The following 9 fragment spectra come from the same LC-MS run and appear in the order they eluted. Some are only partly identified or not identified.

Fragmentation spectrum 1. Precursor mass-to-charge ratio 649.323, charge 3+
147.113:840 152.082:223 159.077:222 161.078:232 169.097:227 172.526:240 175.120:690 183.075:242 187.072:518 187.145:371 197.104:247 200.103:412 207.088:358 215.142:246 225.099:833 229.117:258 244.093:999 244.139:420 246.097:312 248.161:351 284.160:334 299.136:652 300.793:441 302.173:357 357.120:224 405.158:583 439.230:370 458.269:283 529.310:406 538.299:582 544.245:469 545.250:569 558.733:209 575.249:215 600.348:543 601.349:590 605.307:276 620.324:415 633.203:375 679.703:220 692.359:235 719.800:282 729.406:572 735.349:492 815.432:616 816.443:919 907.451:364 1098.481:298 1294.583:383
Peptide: HSTIVLDSNDKDSPTSTK isolated at M+1
Conf.: fairly confident, 90%
Alternatives: none found
Theoretical neutral mass: 1943.9436 Da
Bond coverage: 8 of 17
What each peak is: y1 (147.113), a2 (197.104), b2-H2O (207.088), b2 (225.099), y2 (248.161), STI-H2O internal (284.160), STI internal (302.173), b4 (439.230), b5 (538.299), y6 (620.324), y7 (735.349), y12 (1294.583)

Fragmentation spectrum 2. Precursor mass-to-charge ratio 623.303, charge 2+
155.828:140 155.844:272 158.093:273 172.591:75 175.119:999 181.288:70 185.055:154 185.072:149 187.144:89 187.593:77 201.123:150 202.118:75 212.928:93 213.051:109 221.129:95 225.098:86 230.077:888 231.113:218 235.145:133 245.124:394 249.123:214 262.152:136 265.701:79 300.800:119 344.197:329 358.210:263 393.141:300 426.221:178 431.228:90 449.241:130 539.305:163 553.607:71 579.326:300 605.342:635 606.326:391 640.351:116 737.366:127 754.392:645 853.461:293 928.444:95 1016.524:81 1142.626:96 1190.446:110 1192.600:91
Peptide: DNYVNTIGH[Carbamidomethyl]R
Conf.: leaning, 75%
Alternatives: none found
What each peak is: y1-NH3 (158.093), y1 (175.119), b2-NH3 (213.051), b2 (230.077), b3 (393.141), y3 (426.221), y4 (539.305), y5 (640.351), y6-NH3 (737.366), y6 (754.392), y7 (853.461), y8 (1016.524)

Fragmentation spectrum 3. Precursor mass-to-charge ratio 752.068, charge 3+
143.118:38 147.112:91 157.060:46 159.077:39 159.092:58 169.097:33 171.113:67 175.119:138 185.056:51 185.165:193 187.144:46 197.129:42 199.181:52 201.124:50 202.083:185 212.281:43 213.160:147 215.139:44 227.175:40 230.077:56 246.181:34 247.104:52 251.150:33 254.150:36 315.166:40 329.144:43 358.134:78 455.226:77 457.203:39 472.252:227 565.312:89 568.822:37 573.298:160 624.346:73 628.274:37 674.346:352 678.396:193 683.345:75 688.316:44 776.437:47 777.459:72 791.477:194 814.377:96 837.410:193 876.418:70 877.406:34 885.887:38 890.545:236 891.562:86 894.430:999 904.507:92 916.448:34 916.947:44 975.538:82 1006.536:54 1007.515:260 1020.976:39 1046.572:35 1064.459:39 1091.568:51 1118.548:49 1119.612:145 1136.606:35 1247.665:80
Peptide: IGGSIHLIVNN[Deamidated]QLGYTTPAER
Conf.: leaning, 65%
Alternatives: IGGSIHLIVN[Deamidated]NQLGYTTPAER, doubtful, 30%
The peaks do not settle the modification site.
What each peak is for the leading candidate: a2 (143.118), PA internal (169.097), b2 (171.113), y1 (175.119), IV-CO internal (185.165), LI-CO internal (199.181), SI internal (201.124), GGS internal (202.083), IV internal (213.160), LI internal (227.175), NN[Deamidated] internal (230.077), IH internal (251.150), b4 (315.166), VNN[Deamidated] internal (329.144), NN[Deamidated]Q internal (358.134), y4-NH3 (455.226), VNN[Deamidated]Q internal (457.203), y4 (472.252), b6 (565.312), y5 (573.298), b12^2 (624.346), y6 (674.346), b7 (678.396), b8 (791.477), y7 (837.410), y8-H2O (876.418), y8-NH3 (877.406), b9 (890.545), y8 (894.430), y9 (1007.515), y10-NH3 (1118.548), b11 (1119.612), b12 (1247.665)

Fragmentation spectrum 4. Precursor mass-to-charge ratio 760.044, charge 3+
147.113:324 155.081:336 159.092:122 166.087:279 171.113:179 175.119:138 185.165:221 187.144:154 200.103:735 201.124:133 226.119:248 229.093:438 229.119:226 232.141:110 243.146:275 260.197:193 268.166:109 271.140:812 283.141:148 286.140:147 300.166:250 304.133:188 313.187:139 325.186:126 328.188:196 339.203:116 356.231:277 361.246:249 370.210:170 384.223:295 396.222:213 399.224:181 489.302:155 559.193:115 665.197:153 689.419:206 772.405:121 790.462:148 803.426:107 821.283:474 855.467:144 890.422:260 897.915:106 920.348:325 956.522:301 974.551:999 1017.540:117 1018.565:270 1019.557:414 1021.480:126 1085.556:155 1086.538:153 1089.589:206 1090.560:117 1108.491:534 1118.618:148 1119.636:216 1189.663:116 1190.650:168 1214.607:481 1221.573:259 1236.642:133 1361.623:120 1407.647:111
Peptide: GGNVLITDTWISMGQEDEK[Carbamidomethyl]K
Conf.: doubtful, 25%
Alternatives: none found
What each peak is: y1 (147.113), immonium W (159.092), b3 (229.093), y7 (890.422), y9 (1108.491), y10 (1221.573), y11 (1407.647)

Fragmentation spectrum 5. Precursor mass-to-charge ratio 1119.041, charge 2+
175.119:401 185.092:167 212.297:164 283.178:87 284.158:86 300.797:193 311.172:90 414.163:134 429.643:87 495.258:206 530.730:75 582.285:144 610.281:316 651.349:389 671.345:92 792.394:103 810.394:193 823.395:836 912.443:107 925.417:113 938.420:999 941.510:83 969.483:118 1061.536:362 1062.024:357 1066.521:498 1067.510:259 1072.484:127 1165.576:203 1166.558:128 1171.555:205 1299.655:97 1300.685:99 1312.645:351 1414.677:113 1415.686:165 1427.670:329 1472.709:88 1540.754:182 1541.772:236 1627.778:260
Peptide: DPSGGPVSLDFVKN[Deamidated]GDYALER
Conf.: confident, 99%
Alternatives: none found
Theoretical neutral mass: 2236.0648 Da
Bond coverage: 13 of 20
What each peak is: y1 (175.119), a2 (185.092), PVS internal (284.158), GGPV internal (311.172), b5 (414.163), PSGGPV internal (495.258), a7 (582.285), b7 (610.281), y5 (651.349), b9-H2O (792.394), b9 (810.394), y7 (823.395), b10 (925.417), y8 (938.420), y18^2 (969.483), y20^2 (1061.536), y9 (1066.521), b11 (1072.484), y10 (1165.576), b12 (1171.555), b13 (1299.655), y11 (1312.645), b14 (1414.677), b14 M+1 (1415.686), y12 (1427.670), y13 (1540.754), y14 (1627.778)

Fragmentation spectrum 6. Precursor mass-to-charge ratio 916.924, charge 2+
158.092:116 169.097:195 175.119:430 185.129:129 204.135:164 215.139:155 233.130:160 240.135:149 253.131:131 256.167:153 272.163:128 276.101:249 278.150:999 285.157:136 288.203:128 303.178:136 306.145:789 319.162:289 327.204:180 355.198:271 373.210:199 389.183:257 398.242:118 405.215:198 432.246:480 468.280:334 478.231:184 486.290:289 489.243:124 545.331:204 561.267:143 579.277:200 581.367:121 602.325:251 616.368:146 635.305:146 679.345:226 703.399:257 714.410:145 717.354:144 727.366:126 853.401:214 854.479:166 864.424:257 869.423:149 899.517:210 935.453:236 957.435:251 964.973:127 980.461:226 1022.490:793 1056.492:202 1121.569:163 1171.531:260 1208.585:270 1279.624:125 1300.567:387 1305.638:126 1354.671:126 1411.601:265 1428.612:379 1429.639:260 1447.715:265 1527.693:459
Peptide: [Carbamidomethyl]-TFVQEDVYDEFVER
Conf.: tentative, 55%
Alternatives: none found
What each peak is: y1-NH3 (158.092), y1 (175.119), a2 (278.150), b2 (306.145), b3 (405.215), y5 (679.345), y7 (957.435), y8 (1056.492), y9 (1171.531), y10 (1300.567), y11-NH3 (1411.601), y11 (1428.612), y12 (1527.693)

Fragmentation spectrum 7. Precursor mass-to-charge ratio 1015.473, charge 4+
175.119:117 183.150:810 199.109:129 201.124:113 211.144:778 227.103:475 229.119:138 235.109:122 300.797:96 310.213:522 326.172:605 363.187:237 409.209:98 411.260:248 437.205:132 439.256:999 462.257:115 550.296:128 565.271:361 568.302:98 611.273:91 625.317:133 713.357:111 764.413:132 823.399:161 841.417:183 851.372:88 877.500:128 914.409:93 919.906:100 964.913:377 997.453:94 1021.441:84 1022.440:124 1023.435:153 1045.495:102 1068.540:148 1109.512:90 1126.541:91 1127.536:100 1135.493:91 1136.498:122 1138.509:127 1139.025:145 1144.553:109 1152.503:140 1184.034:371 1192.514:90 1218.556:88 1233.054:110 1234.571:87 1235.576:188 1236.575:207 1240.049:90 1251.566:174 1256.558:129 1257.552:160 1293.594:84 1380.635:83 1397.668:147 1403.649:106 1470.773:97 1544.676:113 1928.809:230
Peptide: HNDVVPTM[Oxidation]AQGVLEYKDTYGDDPVSNQNIQYFLDR isolated at M+1
Conf.: leaning, 70%
Alternatives: HNDVVPTM[Oxidation]AQGVLEYKDTYGDDPVSN[Deamidated]QNIQYFLDR, doubtful, 10%
Deamidation and a 13C precursor both add about 1 Da.
What each peak is for the leading candidate: y1 (175.119), y4 (550.296), b5 (565.271), y5 (713.357), y6-H2O (823.399), y6 (841.417), b27^3 (997.453), y8 (1068.540), b10 (1109.512), b22^2 (1233.054), y11-NH3 (1380.635), y11 (1397.668)

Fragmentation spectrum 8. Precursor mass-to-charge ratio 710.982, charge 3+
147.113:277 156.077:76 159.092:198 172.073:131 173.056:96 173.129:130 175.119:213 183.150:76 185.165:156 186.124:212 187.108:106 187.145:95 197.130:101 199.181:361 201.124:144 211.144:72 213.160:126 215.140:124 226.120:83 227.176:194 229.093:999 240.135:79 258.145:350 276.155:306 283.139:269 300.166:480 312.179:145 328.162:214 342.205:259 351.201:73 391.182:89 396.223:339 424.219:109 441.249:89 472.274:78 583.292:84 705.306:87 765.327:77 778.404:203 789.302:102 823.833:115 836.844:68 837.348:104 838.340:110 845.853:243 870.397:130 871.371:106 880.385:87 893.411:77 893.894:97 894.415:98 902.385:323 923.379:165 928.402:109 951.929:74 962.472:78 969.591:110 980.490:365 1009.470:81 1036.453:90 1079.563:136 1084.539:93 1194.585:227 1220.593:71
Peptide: GGNVLITDTWISMGQEDEK and a calcium ion in place of two protons (+37.947 Da), position not fixed by the fragments
Conf.: fairly confident, 90%
Alternatives: none found
What each peak is: y1 (147.113), immonium W (159.092), b3 (229.093), y2-H2O (258.145), y2 (276.155), a4 (300.166), b4 (328.162), y3 (391.182), b5-NH3 (424.219), b5 (441.249), y6 (705.306), y13^2 (789.302), y14-H2O^2 (836.844), y14-H2O^2 M+1 (837.348), y14^2 (845.853), y15^2 (902.385), y8 (923.379), y16^2 (951.929), y9 (1036.453)

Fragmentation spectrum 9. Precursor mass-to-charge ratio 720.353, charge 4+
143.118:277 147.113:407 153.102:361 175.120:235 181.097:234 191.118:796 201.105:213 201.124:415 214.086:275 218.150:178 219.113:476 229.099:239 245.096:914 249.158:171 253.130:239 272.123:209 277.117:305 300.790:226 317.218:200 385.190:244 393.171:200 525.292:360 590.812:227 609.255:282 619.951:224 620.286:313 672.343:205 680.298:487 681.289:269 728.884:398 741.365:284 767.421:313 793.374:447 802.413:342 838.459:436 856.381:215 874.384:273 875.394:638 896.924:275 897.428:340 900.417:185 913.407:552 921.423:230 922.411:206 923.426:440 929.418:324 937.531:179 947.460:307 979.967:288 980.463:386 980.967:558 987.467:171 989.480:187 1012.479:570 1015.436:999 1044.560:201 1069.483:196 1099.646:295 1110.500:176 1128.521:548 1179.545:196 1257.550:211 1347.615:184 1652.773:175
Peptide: DGTTHSTSLDLFM[Oxidation]YLNEVAGK[Carbamidomethyl]HGVGR
Conf.: tentative, 40%
Alternatives: none found
What each peak is: y1 (175.120), y5 (525.292), y11^2 (590.812), y13^2 (728.884), y7 (767.421), y14^2 (802.413), y8 (838.459), b9 (900.417), y9 (937.531), b10 (1015.436), b11-H2O (1110.500), b11 (1128.521), b12-H2O (1257.550)

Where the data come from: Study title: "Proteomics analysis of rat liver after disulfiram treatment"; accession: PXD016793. The sample derives from Rattus norvegicus. The sample: strain: Sprague-Dawley; material: liver; treatment: none (standard diet alone); dose: 0 mg/kg body weight; medium: standard diet; time: 12 weeks. The proteins had been digested by trypsin. Instrument: Q Exactive, HCD.